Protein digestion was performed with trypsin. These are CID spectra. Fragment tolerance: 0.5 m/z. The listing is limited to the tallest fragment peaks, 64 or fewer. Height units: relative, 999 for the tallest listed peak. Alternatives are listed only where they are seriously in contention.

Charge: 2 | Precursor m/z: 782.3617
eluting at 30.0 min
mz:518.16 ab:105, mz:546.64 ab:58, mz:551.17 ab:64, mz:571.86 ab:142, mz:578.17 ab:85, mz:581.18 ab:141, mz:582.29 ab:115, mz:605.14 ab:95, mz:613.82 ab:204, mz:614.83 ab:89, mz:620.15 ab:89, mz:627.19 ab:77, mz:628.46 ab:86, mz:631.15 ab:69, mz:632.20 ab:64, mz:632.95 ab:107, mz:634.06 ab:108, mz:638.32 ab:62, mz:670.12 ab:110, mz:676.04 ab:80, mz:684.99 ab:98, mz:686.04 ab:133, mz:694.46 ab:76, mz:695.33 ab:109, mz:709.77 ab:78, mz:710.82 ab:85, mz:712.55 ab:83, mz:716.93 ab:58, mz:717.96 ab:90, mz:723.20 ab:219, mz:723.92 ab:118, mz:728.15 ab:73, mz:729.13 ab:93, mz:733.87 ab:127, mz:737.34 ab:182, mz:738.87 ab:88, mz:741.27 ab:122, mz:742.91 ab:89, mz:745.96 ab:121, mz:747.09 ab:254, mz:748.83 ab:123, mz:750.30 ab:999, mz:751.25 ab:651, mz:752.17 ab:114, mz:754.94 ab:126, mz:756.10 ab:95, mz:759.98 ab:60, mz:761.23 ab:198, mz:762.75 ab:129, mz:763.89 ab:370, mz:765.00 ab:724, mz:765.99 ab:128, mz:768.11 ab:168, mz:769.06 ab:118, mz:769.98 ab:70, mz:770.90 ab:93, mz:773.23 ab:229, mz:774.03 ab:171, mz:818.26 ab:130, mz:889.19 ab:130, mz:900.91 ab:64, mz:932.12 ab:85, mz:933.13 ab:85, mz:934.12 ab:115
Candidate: (-17.03)-QIIATC(+57.02)M(+15.99)NDQKDK, fairly high, 90%
Modified residues: cyclisation to pyroglutamate on the N-terminus, carbamidomethylation on C6 and oxidation on M7
Precursor error: +1.3 ppm
Backbone bonds with an ion: 1 of 12
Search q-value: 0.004
Precursor neutral mass: 1562.709 Da
Peak labels:
mz:518.16 ab:105 assignment:y4, mz:546.64 ab:58 assignment:none, mz:551.17 ab:64 assignment:none, mz:571.86 ab:142 assignment:none, mz:578.17 ab:85 assignment:none, mz:581.18 ab:141 assignment:none, mz:582.29 ab:115 assignment:none, mz:605.14 ab:95 assignment:none, mz:613.82 ab:204 assignment:none, mz:614.83 ab:89 assignment:none, mz:620.15 ab:89 assignment:none, mz:627.19 ab:77 assignment:none, mz:628.46 ab:86 assignment:none, mz:631.15 ab:69 assignment:none, mz:632.20 ab:64 assignment:none, mz:632.95 ab:107 assignment:none, mz:634.06 ab:108 assignment:none, mz:638.32 ab:62 assignment:none, mz:670.12 ab:110 assignment:none, mz:676.04 ab:80 assignment:none, mz:684.99 ab:98 assignment:none, mz:686.04 ab:133 assignment:none, mz:694.46 ab:76 assignment:none, mz:695.33 ab:109 assignment:none, mz:709.77 ab:78 assignment:none, mz:710.82 ab:85 assignment:none, mz:712.55 ab:83 assignment:none, mz:716.93 ab:58 assignment:none, mz:717.96 ab:90 assignment:none, mz:723.20 ab:219 assignment:none, mz:723.92 ab:118 assignment:none, mz:728.15 ab:73 assignment:none, mz:729.13 ab:93 assignment:none, mz:733.87 ab:127 assignment:none, mz:737.34 ab:182 assignment:none, mz:738.87 ab:88 assignment:none, mz:741.27 ab:122 assignment:none, mz:742.91 ab:89 assignment:none, mz:745.96 ab:121 assignment:none, mz:747.09 ab:254 assignment:none, mz:748.83 ab:123 assignment:none, mz:750.30 ab:999 assignment:none, mz:751.25 ab:651 assignment:none, mz:752.17 ab:114 assignment:none, mz:754.94 ab:126 assignment:none, mz:756.10 ab:95 assignment:none, mz:759.98 ab:60 assignment:none, mz:761.23 ab:198 assignment:none, mz:762.75 ab:129 assignment:none, mz:763.89 ab:370 assignment:none, mz:765.00 ab:724 assignment:none, mz:765.99 ab:128 assignment:none, mz:768.11 ab:168 assignment:none, mz:769.06 ab:118 assignment:none, mz:769.98 ab:70 assignment:none, mz:770.90 ab:93 assignment:none, mz:773.23 ab:229 assignment:none, mz:774.03 ab:171 assignment:none, mz:818.26 ab:130 assignment:none, mz:889.19 ab:130 assignment:none, mz:900.91 ab:64 assignment:none, mz:932.12 ab:85 assignment:none, mz:933.13 ab:85 assignment:none, mz:934.12 ab:115 assignment:none